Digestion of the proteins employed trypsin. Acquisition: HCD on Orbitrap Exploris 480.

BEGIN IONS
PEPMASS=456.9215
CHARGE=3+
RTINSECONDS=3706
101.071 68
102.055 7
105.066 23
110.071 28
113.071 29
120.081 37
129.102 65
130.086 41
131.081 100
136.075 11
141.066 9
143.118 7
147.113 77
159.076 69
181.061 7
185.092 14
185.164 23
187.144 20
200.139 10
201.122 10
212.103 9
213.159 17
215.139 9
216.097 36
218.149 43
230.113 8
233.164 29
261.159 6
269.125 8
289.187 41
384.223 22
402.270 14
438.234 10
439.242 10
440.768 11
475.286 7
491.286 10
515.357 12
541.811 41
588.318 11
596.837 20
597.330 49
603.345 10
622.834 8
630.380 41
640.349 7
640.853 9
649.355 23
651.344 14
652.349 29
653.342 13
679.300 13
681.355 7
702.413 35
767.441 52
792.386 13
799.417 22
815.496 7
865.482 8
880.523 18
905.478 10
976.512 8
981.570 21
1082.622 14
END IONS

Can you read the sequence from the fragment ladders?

Given a precursor m/z of 456.9215 and a charge of 3+, the neutral mass equals 1367.743 Da.

y ladder, read from the C-terminal end, beginning with water plus a proton (19.018):
y1 147.113: +128.095 = K
y2 218.149: +71.036 = A
y3 289.187: +71.038 = A
y4 402.270: +113.083 = L/I
y5 515.357: +113.087 = L/I
y6 630.380: +115.023 = D
y7 767.441: +137.061 = H
y8 880.523: +113.082 = L/I
y9 981.570: +101.047 = T
y10 1082.622: +101.052 = T
The gap from the last y ion to the whole peptide (MH+) is 286.13, which corresponds to a gap that this step does not resolve

Putting the steps together: [286.13 Da]TTLHDLLAAK. This is not a full sequence. Leu and Ile weigh the same, so both are written L.

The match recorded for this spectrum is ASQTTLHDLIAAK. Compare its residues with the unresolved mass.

286.13 Da is ASQ, whose residues add up to 286.128.
Whole peptide: calculated 1367.741 Da, measured 1367.743.

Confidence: 0.99
Peak labels:
  131.081 a2
  147.113 y1
  159.076 b2
  101.071 Imm-Q
  129.102 y1-H2O
  767.441 y7
  597.330 y11-NH3²⁺
  218.149 y2
  289.187 y3
  130.086 y1-NH3
  630.380 y6
  541.811 y10²⁺
  216.097 int. SQ
  110.071 Imm-H
  649.355 y12²⁺
  384.223 y7²⁺
  981.570 y9
  187.144 int. TL-CO
  596.837 y11-H2O²⁺
  880.523 y8
  402.270 y4
  1082.622 y10
  515.357 y5
  440.768 y8²⁺
  491.286 y9²⁺
  201.122 y2-NH3
  200.139 y2-H2O
  212.103 int. QT-H2O
  141.066 b2-H2O
  640.853 y12-H2O²⁺ isotope
  215.139 int. TL
  230.113 int. QT
  269.125 b3-H2O
  640.349 y12-H2O²⁺